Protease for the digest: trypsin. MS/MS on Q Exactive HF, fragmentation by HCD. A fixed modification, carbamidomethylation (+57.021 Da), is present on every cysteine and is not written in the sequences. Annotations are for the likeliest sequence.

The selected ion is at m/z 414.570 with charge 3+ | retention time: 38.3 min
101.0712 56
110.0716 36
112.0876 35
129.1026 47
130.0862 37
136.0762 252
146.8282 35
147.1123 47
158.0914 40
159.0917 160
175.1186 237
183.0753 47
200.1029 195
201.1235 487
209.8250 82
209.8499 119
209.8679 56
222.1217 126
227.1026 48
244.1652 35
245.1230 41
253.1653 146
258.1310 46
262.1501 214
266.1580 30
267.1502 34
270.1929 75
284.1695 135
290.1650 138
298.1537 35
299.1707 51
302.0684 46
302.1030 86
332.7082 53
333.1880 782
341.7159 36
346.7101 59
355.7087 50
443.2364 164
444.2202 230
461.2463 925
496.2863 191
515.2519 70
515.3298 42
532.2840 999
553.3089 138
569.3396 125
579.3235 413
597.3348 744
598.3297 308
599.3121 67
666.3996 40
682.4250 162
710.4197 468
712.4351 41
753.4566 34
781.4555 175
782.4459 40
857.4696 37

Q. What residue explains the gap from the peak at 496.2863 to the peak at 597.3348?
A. Observed 101.0485, residue mass 101.0477, matched to threonine (T).

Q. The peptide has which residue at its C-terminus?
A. The residue is arginine (R).

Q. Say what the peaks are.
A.
mz,ion
532.2840,y5
461.2463,y4
333.1880,y3
597.3348,b5
710.4197,b6
579.3235,b5-H2O
175.1186,y1
444.2202,y4-NH3
262.1501,y2
200.1029,int AQ
496.2863,b4
781.4555,b7
443.2364,y4-H2O
682.4250,a6
253.1653,b2-NH3
290.1650,b5-H2O 2+
222.1217,y4-H2O 2+
569.3396,a5
270.1929,b2
515.2519,y5-NH3
346.7101,b6-H2O 2+
101.0712,imm(Q)
299.1707,b5 2+
355.7087,b6 2+
227.1026,int PE
258.1310,y5-NH3 2+
245.1230,y2-NH3
158.0914,y1-NH3
112.0876,imm(R-NH3)
753.4566,a7

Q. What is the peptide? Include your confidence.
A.
1. IRPETLAQASR (0.99)

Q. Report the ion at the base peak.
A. You are looking at y5 at m/z 532.2840, which corresponds to the last 5 residues (AQASR), charge 1+.

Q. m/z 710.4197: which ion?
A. The peak at m/z 710.4197 is assigned to b6, which represents the first 6 residues (IRPETL), charge 1+.

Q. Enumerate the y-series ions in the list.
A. y1, y2, y3, y4 and y5.

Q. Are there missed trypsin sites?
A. No missed cleavages.